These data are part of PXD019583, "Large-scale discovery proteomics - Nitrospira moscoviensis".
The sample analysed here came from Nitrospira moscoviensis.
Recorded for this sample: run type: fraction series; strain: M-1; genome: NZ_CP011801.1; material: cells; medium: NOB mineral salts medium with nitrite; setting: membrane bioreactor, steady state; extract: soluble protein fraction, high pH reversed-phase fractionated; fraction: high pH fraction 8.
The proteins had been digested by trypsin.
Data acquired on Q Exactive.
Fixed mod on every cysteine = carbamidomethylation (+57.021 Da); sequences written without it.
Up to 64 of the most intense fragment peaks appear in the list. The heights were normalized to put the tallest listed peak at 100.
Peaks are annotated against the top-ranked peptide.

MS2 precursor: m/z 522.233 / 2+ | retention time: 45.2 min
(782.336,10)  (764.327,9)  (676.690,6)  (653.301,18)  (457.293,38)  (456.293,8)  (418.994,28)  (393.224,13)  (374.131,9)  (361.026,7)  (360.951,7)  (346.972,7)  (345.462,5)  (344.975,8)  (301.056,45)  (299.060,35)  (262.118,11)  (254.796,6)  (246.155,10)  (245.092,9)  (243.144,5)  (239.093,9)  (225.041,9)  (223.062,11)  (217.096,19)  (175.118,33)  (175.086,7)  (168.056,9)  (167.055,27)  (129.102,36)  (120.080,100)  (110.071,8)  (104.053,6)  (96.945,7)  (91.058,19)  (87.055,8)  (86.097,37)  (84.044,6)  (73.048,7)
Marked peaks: 175.118 y(1)+ +R, 246.155 y(2)+ +A, 393.224 y(3)+ +F, 653.301 y(5)+ +ME, 782.336 y(6)+ +E, 262.118 b(2)+ +FN, 764.327 y(6)-H2O+, 245.092 b(2)-NH3+, 374.131 b(3)-NH3+, 84.044 Imm-E-H2O, 87.055 Imm-N, 104.053 Imm-M, 120.080 Imm-F
Top hit: FNEMEFAR
Confidence: very high, 99%
Other possibilities: none close
Modified residues: none; Formula: C46H66N12O14S; Calculated mass: 1042.4542 Da; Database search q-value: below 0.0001; Observed mass: 1042.451 Da; Order not shown by the fragments: F1-N2, M4-E5